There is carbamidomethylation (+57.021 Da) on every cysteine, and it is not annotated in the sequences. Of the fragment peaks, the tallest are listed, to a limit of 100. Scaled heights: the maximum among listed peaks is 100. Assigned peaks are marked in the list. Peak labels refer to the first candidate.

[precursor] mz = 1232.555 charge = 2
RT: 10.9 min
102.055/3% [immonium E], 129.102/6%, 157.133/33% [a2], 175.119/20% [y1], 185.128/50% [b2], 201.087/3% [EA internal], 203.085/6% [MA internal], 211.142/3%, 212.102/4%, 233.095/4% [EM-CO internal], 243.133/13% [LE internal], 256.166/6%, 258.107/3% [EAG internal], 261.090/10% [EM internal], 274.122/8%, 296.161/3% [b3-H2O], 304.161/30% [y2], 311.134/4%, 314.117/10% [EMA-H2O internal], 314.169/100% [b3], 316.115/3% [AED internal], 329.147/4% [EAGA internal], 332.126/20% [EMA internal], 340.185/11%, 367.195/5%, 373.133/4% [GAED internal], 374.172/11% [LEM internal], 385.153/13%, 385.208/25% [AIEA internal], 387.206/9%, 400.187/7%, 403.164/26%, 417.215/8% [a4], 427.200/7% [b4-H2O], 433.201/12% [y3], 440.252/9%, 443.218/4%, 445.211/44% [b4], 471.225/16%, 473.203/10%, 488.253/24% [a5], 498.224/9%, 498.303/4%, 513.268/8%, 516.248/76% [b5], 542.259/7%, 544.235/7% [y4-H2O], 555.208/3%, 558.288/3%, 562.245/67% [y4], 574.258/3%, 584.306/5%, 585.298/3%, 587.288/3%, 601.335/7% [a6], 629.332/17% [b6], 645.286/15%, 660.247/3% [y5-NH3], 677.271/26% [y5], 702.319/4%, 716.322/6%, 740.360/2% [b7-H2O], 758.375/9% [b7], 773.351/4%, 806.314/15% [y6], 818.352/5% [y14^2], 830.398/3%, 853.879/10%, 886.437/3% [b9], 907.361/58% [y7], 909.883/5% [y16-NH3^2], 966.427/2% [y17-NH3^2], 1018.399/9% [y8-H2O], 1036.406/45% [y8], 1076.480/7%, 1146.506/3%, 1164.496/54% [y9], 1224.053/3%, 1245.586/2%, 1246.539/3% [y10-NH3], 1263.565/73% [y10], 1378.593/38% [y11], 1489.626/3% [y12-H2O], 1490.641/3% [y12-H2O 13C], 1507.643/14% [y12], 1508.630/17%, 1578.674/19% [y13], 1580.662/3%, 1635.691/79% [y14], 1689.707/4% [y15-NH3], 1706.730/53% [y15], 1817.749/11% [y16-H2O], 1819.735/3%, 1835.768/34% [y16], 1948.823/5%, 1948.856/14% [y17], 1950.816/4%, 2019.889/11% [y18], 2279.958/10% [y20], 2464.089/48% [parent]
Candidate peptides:
1) ALEMAIEAGAEDVKETEDEEER (prob. 99%)
Chemical formula: C100H162N26O44S
Cleavages seen: 20 of 21
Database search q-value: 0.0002
Order taken from the database: A1-L2

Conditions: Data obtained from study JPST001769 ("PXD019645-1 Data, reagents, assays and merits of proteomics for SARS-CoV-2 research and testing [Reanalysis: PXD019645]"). The digesting enzyme was trypsin. Recorded on Orbitrap Fusion Lumos.